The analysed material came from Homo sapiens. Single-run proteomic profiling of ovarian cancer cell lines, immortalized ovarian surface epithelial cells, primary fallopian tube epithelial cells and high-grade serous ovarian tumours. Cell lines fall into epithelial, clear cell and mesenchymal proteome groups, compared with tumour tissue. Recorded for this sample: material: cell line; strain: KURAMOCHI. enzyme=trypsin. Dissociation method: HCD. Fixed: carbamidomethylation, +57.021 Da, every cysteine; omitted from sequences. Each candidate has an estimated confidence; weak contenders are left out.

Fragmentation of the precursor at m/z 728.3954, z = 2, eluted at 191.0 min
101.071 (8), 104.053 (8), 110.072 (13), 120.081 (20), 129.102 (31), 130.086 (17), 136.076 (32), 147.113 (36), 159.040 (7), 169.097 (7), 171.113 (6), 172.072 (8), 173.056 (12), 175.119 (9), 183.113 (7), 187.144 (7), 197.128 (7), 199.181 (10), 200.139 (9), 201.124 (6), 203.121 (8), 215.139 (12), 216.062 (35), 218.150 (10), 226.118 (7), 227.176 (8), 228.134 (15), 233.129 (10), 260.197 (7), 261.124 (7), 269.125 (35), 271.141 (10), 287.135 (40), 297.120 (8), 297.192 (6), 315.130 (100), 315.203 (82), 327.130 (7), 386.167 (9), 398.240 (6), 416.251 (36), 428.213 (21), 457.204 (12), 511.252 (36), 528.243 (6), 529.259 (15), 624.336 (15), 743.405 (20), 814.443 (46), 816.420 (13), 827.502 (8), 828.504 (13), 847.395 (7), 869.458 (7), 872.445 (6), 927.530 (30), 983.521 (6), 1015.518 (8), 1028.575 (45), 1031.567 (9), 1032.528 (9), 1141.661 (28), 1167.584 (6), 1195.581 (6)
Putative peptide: (carb)-DGVLTLANNVTPAK
Probability: 99%
Modified residues: carbamylation on the N-terminus | Theoretical neutral mass: 1454.7729 Da | Mass error: +2.3 ppm | Bond coverage: 11 of 13 | Precursor neutral mass: 1454.776 Da
Explained peaks: 147.113 y(1), 218.150 y(2), 315.203 y(3), 416.251 y(4), 743.405 y(7), 814.443 y(8), 927.530 y(9), 1028.575 y(10), 1141.661 y(11), 159.040 b(1), 216.062 b(2), 315.130 b(3), 428.213 b(4), 529.259 b(5), 129.102 y(1)-H2O, 130.086 y(1)-NH3, 200.139 y(2)-H2O, 201.124 y(2)-NH3, 297.192 y(3)-H2O, 398.240 y(4)-H2O, 297.120 b(3)-H2O, 511.252 b(5)-H2O, 624.336 b(6)-H2O, 287.135 a(3), 169.097 int(PA), 187.144 int(LT-CO), 197.128 int(LT-H2O), 215.139 int(LT)